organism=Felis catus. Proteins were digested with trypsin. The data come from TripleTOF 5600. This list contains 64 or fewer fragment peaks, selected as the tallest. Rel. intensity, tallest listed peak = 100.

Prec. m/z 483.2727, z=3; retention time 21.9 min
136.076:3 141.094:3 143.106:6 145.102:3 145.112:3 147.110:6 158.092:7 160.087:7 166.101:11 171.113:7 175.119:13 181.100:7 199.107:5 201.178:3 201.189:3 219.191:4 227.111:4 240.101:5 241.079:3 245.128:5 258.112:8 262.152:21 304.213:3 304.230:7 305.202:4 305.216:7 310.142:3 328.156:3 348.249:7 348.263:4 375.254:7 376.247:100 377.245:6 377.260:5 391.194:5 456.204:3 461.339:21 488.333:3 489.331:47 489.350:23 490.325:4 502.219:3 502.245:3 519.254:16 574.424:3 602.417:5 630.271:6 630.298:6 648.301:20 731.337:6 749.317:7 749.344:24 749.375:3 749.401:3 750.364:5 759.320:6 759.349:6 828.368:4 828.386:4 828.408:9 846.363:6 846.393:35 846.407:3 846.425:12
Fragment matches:
  175.119 y1
  262.152 y2
  391.194 y3
  519.254 y4
  648.301 y5
  749.344 y6
  846.393 y7
  376.247 b1
  489.331 b2
  602.417 b3
  158.092 y1-NH3
  245.128 y2-NH3
  502.219 y4-NH3
  731.337 y6-H2O
  828.386 y7-H2O
  348.249 a1
  461.339 a2
  574.424 a3
  171.113 internal PT-CO
  199.107 internal PT
Proposed peptide: [+304.2054]-ALLPTEQESR, very high, 99%
Modifications: an iTRAQ 8-plex tag on the N-terminus; Mass error: -1.5 ppm; Matched intensity: 59%; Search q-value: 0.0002; Protein match: KIAA1045 RING finger domain-containing protein (PHF24, A0ABI7XJB5); Order taken from the database: none